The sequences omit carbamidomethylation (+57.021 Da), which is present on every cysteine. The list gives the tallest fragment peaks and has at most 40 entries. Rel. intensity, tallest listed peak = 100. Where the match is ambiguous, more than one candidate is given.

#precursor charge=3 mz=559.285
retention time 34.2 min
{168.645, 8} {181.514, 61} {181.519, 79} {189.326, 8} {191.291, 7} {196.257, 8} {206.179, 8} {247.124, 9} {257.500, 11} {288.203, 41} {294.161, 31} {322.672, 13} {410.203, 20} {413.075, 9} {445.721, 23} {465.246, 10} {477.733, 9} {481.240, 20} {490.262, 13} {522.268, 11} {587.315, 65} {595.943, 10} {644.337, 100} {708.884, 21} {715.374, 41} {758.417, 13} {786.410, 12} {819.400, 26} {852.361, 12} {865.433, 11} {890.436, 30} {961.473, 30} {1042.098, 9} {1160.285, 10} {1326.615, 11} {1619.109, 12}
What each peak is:
y2 288.20
y4 490.26
y5 587.32
y5++ 294.16
y6 644.34
y6++ 322.67
y7 715.37
y8 786.41
b6 465.25
b7 522.27
b10 819.40
b11 890.44
b12 961.47
Ranking:
* GGPGPVGPEAAAAGPSDLR (prob. 0.99)
Modifications: none
Elemental formula: C71H114N22O25
Theoretical neutral mass: 1674.8325 Da
Share of listed intensity explained: 52%
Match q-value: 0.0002
Protein: Fungal lipase-type domain-containing protein (CHLRE_14g622800v5, A0A2K3CY29)
Protein positions: 903-921
Species: Chlamydomonas reinhardtii
Precursor neutral mass: 1674.833 Da

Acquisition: The sample was taken from Chlamydomonas reinhardtii. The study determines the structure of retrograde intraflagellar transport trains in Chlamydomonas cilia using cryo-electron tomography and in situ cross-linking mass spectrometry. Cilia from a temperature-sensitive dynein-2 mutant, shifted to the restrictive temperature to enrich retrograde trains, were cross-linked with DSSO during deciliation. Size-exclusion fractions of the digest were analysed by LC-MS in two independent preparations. The sample was digested using trypsin. MS/MS acquired on Orbitrap Eclipse.